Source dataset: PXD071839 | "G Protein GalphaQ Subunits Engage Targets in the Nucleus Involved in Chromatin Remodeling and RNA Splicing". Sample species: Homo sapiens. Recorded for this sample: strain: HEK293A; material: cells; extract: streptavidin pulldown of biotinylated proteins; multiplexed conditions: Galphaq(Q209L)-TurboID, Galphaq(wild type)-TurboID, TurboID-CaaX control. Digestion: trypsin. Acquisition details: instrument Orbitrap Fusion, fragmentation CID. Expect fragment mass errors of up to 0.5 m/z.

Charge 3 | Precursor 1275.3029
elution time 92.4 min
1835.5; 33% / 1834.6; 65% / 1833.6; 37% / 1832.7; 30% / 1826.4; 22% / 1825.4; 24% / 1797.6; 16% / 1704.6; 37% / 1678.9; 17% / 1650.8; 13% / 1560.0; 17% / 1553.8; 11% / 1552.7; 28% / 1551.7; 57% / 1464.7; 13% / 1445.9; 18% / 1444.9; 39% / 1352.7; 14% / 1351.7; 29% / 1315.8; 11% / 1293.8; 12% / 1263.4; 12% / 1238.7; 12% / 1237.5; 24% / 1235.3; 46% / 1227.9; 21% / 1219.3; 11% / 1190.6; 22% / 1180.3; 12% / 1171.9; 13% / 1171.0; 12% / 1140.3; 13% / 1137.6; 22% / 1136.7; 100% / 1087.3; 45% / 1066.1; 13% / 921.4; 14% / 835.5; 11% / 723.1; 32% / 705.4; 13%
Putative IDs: {"(tmtpro)-YAESQK(tmtpro)EPQTC(cam)N(deam)QVSLNTSQSESSDLAGR": 0.30, "(tmtpro)-YAESQK(tmtpro)EPQTC(cam)NQ(deam)VSLNTSQSESSDLAGR": 0.25, "(tmtpro)-YAESQK(tmtpro)EPQTC(cam)NQVSLNTSQSESSDLAGR isolated at M+1": 0.20, "(tmtpro)-YAESQK(tmtpro)EPQTC(cam)NQVSLNTSQ(deam)SESSDLAGR": 0.10, "another sequence or form": 0.15}
Organism: Homo sapiens
Fragment ions, taking the likeliest candidate: 705.4 [y7], 723.1 [b7 2+], 835.5 [b9 2+], 921.4 [y9], 1136.7 [y11], 1137.6 [y11 13C], 1190.6 [y22 2+], 1237.5 [y12], 1238.7 [y12 13C], 1315.8 [b6], 1351.7 [y13], 1352.7 [y13 13C], 1444.9 [b7], 1445.9 [b7 13C], 1464.7 [y14], 1551.7 [y15], 1552.7 [y15 13C], 1650.8 [y16], 1678.9 [y28 2+], 1704.6 [b25 2+], 1825.4 [b28 2+]